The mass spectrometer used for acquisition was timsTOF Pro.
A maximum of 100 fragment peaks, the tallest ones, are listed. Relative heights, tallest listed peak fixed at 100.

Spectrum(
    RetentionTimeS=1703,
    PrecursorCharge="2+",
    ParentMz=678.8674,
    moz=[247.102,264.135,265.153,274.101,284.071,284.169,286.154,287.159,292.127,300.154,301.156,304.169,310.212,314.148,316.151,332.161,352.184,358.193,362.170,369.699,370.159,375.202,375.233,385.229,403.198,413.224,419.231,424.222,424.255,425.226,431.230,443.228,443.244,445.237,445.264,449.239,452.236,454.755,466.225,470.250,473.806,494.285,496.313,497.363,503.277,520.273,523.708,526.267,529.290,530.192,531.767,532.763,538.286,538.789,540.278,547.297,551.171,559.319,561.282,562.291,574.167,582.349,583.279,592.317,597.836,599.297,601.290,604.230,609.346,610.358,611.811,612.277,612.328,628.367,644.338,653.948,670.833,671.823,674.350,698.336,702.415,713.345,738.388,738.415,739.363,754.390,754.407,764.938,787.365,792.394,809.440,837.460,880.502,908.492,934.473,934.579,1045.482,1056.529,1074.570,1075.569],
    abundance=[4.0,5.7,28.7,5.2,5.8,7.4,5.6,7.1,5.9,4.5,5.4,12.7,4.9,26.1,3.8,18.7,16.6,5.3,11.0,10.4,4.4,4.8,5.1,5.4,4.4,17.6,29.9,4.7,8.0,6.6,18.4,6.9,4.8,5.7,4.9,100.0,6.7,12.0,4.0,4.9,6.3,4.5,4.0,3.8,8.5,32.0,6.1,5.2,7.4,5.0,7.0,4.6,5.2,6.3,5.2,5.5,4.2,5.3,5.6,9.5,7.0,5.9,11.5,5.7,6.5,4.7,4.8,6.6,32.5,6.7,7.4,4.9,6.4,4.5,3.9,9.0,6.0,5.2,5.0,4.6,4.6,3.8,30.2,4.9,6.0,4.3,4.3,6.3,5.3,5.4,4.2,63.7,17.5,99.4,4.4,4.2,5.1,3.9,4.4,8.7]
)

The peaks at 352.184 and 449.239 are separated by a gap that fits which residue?
A difference of 97.055 is observed; it matches proline (P), residue mass 97.053.

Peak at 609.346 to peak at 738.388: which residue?
The residue matching the gap of 129.042 is glutamate (E), residue mass 129.043.

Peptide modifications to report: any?
No, none to report.

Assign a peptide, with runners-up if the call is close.
- RAGQPVEVAPSFV - 0.99

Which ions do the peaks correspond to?
265.153: y2, 352.184: y3, 449.239: y4, 520.273: y5, 413.224: b4, 609.346: b6, 738.388: b7, 369.699: b7++, 837.460: b8, 419.231: b8++, 908.492: b9, 454.755: b9++, 503.277: b10++, 431.230: y4-H2O, 592.317: b6-NH3, 1074.570: b11-H2O, 538.286: b11-NH3++, 611.811: b12-NH3++, 385.229: a4, 880.502: a9, 300.154: internal-EVA, 314.148: internal-PSF-H2O, 332.161: internal-PSF, 403.198: internal-APSF, 538.789: b11-NH3++ isotope

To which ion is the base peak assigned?
The peak at m/z 449.239 belongs to y4, i.e. the last 4 residues (PSFV), charge 1+.

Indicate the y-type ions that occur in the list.
y2, y3, y4 and y5.

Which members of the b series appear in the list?
b4, b6, b7, b8, b9 and b10.

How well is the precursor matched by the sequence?
m/z calculated: 678.8672. Resulting error: +0.4 ppm.